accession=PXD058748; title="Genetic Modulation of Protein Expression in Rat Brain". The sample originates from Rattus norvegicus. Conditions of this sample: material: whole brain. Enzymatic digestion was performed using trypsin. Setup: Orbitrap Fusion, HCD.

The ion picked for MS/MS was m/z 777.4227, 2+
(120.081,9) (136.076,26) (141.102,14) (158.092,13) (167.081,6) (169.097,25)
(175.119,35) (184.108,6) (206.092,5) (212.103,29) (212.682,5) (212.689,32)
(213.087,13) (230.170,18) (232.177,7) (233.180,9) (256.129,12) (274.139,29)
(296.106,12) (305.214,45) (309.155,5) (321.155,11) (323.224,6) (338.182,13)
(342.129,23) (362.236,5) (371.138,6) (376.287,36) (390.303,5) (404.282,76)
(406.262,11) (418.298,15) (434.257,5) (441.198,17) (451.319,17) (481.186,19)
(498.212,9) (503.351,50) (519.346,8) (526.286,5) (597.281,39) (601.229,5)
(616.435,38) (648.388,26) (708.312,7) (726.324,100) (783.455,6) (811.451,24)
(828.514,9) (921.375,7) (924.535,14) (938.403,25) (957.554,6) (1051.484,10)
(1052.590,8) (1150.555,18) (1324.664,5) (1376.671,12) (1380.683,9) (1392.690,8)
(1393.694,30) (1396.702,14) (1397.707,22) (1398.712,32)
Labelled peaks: {"175.119": "y_1+ +R", "338.182": "y_2+ +Y", "498.212": "y_3+ +C(cam)", "597.281": "y_4+ +V", "726.324": "y_5+ +E", "938.403": "y_7+ +PD", "1051.484": "y_8+ +L", "1150.555": "y_9+ +V", "404.282": "b_1+ +(tmtpro)-V", "503.351": "b_2+ +V", "616.435": "b_3+ +L", "828.514": "b_5+ +PD", "957.554": "b_6+ +E", "158.092": "y_1-NH3+", "321.155": "y_2-NH3+", "481.186": "y_3-NH3+", "708.312": "y_5-H2O+", "921.375": "y_7-NH3+", "376.287": "a_1+", "213.087": "PD internal", "342.129": "PDE internal", "441.198": "PDEV internal", "601.229": "PDEVC(cam) internal", "136.076": "immonium Y", "305.214": "intact tag"}
Peptide: (tmtpro)-VVLPDEVC(cam)YR - 99%
PTMs: a TMTpro tag on the N-terminus and carbamidomethylation on C8
Mass error: +4.1 ppm
Share of listed intensity explained: 56%
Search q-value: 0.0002
Observed mass: 1552.831 Da
Order not shown by the fragments: P4-D5